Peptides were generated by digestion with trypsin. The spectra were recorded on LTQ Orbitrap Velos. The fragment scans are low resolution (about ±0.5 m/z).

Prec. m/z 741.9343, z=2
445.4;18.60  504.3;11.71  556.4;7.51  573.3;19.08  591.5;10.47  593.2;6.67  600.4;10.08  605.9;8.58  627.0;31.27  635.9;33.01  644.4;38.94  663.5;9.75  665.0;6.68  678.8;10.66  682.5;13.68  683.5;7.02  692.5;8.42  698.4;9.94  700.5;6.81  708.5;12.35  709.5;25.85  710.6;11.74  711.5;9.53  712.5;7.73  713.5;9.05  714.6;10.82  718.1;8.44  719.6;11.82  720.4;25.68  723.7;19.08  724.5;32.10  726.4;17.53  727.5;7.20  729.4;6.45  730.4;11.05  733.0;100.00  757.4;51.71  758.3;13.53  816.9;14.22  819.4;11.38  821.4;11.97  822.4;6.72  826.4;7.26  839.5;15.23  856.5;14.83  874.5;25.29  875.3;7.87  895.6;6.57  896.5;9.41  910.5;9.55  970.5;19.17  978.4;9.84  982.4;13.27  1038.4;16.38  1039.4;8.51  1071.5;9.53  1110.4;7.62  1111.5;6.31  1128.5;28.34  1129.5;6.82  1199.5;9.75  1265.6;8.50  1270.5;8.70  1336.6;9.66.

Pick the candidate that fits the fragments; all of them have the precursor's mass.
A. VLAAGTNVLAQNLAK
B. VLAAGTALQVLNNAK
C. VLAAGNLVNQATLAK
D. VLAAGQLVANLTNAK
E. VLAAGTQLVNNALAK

A
Per candidate, the matched b and y ions number 20 for A, 10 for B, 9 for C, 9 for D and 11 for E.

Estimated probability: 99%
Marked peaks: y_4 445.4, y_5 573.3, y_12 2+ 600.4, y_13-H2O 2+ or b_7 627.0, y_13 2+ 635.9, y_6 644.4, y_14 2+ 692.5, b_8-H2O 708.5, b_8 726.4, b_8 iso1 727.5, p-H2O 2+ 733.0, y_7 757.4, y_7 iso1 758.3, b_9-H2O 821.4, b_9 839.5, y_8 856.5, b_10 910.5, y_9 970.5, b_11 1038.4, b_11 iso1 1039.4, y_10 1071.5, y_11-H2O 1110.4, y_11-H2O iso1 1111.5, y_11 1128.5, y_11 iso1 1129.5, y_12 1199.5, b_13 1265.6, y_13 1270.5, b_14 1336.6